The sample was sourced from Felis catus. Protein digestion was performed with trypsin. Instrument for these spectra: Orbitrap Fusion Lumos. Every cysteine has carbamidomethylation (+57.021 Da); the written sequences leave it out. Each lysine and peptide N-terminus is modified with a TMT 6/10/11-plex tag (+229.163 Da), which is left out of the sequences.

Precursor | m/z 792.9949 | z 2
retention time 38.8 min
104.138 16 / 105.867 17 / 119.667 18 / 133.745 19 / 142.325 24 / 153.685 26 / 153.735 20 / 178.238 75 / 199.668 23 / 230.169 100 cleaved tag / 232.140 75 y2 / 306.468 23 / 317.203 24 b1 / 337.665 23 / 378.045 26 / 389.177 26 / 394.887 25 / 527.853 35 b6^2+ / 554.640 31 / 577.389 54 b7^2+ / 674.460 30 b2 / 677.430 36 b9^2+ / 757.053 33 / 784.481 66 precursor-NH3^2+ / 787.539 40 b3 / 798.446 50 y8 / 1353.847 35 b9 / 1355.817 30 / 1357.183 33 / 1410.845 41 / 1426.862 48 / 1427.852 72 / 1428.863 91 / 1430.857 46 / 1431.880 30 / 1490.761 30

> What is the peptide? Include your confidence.
- SKLPGIVAEGR (confident, 99%)

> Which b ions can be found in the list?
b1, b2, b3, b6, b7 and b9.

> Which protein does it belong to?
Serpin family C member 1 (SERPINC1, A0ABI7WBH0), residues 381 to 391.

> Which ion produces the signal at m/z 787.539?
The peak at m/z 787.539 comes from b3, that is, the first 3 residues (SKL), charge 1+.